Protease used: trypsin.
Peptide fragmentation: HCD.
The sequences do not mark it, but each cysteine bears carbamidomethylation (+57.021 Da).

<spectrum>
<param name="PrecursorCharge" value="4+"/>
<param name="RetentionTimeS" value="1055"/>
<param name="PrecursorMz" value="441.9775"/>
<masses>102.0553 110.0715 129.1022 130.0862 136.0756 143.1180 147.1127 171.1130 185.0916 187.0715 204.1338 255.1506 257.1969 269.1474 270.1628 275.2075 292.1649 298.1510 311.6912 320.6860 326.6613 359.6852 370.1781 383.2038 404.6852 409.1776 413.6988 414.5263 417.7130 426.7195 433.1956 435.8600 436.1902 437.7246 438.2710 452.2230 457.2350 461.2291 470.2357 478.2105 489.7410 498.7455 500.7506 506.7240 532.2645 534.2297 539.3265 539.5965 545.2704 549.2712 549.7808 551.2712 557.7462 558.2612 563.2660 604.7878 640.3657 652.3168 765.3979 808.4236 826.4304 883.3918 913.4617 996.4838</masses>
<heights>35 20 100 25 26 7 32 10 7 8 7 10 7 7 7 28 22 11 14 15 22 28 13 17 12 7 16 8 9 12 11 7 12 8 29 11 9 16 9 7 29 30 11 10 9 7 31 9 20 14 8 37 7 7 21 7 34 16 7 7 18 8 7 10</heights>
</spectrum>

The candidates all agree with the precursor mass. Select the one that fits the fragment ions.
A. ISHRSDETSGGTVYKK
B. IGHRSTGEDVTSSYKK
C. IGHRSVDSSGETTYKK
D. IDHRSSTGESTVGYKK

C - IGHRSVDSSGETTYKK. b and y ions that find a matching peak: 4 for A, 6 for B, 21 for C and 4 for D.

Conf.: 0.99
Labelled peaks:
147.1127: y1
275.2075: y2
438.2710: y3
270.1628: y4(2+)
640.3657: y5
320.6860: y5(2+)
826.4304: y7
913.4617: y8
457.2350: y8(2+)
500.7506: y9(2+)
558.2612: y10(2+)
532.2645: y14(3+)
551.2712: y15(3+)
171.1130: b2
765.3979: b7
383.2038: b7(2+)
426.7195: b8(2+)
470.2357: b9(2+)
996.4838: b10
498.7455: b10(2+)
563.2660: b11(2+)
129.1022: y1-18
130.0862: y1-17
257.1969: y2-18
808.4236: y7-18
417.7130: b8-18(2+)
461.2291: b9-18(2+)
489.7410: b10-18(2+)
604.7878: b12-18(2+)
143.1180: a2
437.7246: precursor-17(4+)
187.0715: internal-GE
292.1649: internal-YK
102.0553: E immonium
110.0715: H immonium
136.0756: Y immonium